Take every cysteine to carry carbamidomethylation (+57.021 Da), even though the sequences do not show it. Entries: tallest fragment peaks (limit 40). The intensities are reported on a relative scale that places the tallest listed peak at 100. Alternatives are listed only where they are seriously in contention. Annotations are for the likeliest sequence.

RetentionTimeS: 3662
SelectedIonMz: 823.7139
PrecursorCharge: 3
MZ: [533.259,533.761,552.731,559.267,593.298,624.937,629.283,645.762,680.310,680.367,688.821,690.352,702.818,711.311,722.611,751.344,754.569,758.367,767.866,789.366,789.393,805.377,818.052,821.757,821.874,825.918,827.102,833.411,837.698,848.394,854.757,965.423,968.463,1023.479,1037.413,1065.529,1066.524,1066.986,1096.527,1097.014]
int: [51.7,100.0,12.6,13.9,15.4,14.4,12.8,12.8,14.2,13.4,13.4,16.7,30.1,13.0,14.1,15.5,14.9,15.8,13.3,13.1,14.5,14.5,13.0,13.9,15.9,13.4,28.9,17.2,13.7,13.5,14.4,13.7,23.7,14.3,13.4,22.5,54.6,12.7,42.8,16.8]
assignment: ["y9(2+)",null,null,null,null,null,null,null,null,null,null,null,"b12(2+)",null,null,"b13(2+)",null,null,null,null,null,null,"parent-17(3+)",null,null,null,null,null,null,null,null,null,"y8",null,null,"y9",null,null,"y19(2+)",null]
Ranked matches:
#1 NYFGPVHSMEELPGYEETLTR | possible

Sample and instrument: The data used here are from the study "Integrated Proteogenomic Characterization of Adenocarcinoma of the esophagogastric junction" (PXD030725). Sample organism: Homo sapiens. Sample details: material: esophagogastric junction tissue. Digest: trypsin. Source instrument: autoflex.